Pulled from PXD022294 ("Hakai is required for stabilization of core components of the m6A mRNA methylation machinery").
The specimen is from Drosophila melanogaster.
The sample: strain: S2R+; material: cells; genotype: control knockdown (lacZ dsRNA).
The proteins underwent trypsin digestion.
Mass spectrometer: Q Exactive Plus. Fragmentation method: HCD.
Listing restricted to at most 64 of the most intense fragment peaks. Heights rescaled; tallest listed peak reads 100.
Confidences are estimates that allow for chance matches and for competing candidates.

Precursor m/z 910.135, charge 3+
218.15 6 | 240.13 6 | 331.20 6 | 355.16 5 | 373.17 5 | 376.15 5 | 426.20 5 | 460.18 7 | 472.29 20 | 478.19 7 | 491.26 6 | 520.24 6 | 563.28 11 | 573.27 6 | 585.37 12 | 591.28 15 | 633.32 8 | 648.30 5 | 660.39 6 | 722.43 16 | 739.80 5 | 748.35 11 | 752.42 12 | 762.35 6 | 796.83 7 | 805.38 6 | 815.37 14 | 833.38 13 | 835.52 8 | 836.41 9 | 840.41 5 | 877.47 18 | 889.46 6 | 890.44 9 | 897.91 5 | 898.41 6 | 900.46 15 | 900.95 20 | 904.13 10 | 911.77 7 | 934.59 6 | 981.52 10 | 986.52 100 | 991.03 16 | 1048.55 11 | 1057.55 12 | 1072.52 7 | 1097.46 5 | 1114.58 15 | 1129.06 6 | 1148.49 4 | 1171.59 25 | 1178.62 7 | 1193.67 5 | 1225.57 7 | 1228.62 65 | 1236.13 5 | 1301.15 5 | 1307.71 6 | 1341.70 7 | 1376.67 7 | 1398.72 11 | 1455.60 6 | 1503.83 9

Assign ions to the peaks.
472.29 -> y(4), 991.03 -> y(18)^2+, 722.43 -> y(6), 752.42 -> y(14)^2+, 585.37 -> y(5), 1048.55 -> y(19)^2+, 748.35 -> b(6), 904.13 -> precursor-H2O^3+, 1503.83 -> y(14), 633.32 -> b(5), 835.52 -> y(7), 1225.57 -> b(10), 1178.62 -> y(21)^2+, 1072.52 -> b(19)^2+, 898.41 -> b(16)^2+ iso1, 1307.71 -> y(12), 240.13 -> b(2)-H2O, 934.59 -> y(8), 520.24 -> b(4), 1129.06 -> b(20)^2+, 373.17 -> b(3), 897.91 -> b(16)^2+, 1193.67 -> y(11), 840.41 -> b(15)^2+, 1236.13 -> y(22)^2+, 355.16 -> b(3)-H2O

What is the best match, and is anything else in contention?
KEDFLDYGEKPVNSGDVLHLPTVR
Estimated confidence: 0.99

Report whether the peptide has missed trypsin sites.
Uncut after K1; total 1.

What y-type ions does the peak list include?
y4, y5, y6, y7, y8, y11, y12, y14, y18, y19, y21 and y22.